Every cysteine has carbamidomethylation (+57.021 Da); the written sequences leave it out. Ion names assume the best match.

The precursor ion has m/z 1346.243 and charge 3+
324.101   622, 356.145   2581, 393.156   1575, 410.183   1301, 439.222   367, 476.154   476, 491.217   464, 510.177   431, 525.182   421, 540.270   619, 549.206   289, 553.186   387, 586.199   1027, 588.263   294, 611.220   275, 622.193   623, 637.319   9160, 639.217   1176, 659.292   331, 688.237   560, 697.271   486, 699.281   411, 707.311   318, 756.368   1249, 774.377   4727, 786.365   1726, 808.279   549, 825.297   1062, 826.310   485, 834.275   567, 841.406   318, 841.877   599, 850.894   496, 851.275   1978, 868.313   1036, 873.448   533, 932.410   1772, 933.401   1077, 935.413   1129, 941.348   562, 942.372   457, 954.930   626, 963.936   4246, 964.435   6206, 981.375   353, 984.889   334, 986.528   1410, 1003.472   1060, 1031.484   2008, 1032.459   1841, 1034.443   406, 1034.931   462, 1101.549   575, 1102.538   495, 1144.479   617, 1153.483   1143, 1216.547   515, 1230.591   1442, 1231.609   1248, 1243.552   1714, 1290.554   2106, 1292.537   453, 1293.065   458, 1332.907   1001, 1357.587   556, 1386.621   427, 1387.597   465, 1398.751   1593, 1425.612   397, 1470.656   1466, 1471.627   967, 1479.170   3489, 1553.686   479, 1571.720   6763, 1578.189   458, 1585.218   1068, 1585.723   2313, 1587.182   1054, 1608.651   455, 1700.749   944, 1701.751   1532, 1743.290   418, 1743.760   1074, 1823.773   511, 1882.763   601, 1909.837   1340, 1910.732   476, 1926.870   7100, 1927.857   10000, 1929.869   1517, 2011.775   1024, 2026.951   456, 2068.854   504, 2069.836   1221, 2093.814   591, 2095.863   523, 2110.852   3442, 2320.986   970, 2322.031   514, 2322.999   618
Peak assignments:
internal-YC: 324.101
internal-PEE: 356.145
b2: 393.156
y3: 439.222
internal-CSNN: 476.154
internal-PTYE: 491.217
a3: 525.182
y4: 540.270
b3: 553.186
internal-PEDED: 586.199
y5: 637.319
internal-PEEPED: 697.271
internal-PEDEDL: 699.281
y6-H2O: 756.368
y6: 774.377
y13++: 786.365
y14-H2O++: 841.877
y14++: 850.894
b6-NH3: 851.275
b6: 868.313
y7: 873.448
y16-H2O++: 954.930
y16++: 963.936
y16++ M+1: 964.435
y8: 986.528
y9: 1101.549
y10: 1230.591
y21++: 1293.065
y22-H2O++: 1357.587
y24-NH3++: 1470.656
y24++: 1479.170
y13-H2O: 1553.686
y13: 1571.720
y26++: 1585.218
y26++ M+1: 1585.723
b12: 1608.651
y14: 1700.749
y14 M+1: 1701.751
b14: 1882.763
y16-NH3: 1909.837
y16: 1926.870
y16 M+1: 1927.857
b15: 2011.775
b16-NH3: 2093.814
b16: 2110.852
Suggested sequence: (+43.01)-WYCSNNPDPQFRNCEVPEEPEDEDLVHPTYEK
Confidence: 99%
Also possible: nothing close
Modifications: carbamylation on the N-terminus; Taxon: Homo sapiens; Precursor neutral mass: 4035.707 Da; Residues the ladder does not order: W1-Y2, S4-N6, P7-D8, P9-F11, N13-C14, P17-E18, P20-D22, Y30-K32

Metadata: Sample origin: Homo sapiens. Proteins were subjected to digestion with trypsin. Fragmentation by HCD.